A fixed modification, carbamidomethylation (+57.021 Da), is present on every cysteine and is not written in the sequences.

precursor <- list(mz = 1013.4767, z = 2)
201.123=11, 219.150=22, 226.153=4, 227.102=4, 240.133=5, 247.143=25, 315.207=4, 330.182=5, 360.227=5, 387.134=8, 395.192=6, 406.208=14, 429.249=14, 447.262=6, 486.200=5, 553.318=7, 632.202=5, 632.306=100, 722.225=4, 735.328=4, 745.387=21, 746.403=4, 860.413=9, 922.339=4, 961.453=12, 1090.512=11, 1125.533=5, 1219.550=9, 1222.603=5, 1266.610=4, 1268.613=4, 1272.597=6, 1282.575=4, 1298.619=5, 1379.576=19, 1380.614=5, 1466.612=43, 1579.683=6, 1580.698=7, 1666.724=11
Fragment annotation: {"406.208": "y3+", "632.306": "y5+", "745.387": "y6+", "860.413": "y7+", "961.453": "y8+", "1090.512": "y9+", "1219.550": "y10+", "1379.576": "y11+", "1466.612": "y12+", "1579.683": "y13+", "1666.724": "y14+", "247.143": "b2+", "360.227": "b3+", "447.262": "b4+", "429.249": "b4-H2O+", "219.150": "a2+", "201.123": "int. LS", "227.102": "int. PE", "387.134": "int. PEC", "486.200": "int. PECV", "1580.698": "y13+ 13C"}
Candidate peptides:
1) FVLSLSCEETDIPECVK, 0.99
Mods: only the fixed ones
Molecular formula: C87H140N20O31S2
Monoisotopic mass: 2024.9435 Da
Error: -2.3 ppm
Bond coverage: 12 of 16
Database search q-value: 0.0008
From protein: Thymidine kinase (HMP0721_0805, E6MFP4)
Position in protein: 117-133
Protein's organism: Pseudoramibacter alactolyticus
Precursor neutral mass: 2024.939 Da
Order taken from the database: F1-V2, P13-E14, C15-K17

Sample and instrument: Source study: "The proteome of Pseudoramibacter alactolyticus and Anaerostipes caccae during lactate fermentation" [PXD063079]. The study's record names Anaerostipes caccae and Pseudoramibacter alactolyticus. Experimental condition: material: cells; time: mid-exponential phase. Protein cleavage by trypsin. Spectra were acquired by HCD fragmentation; the instrument was Q Exactive.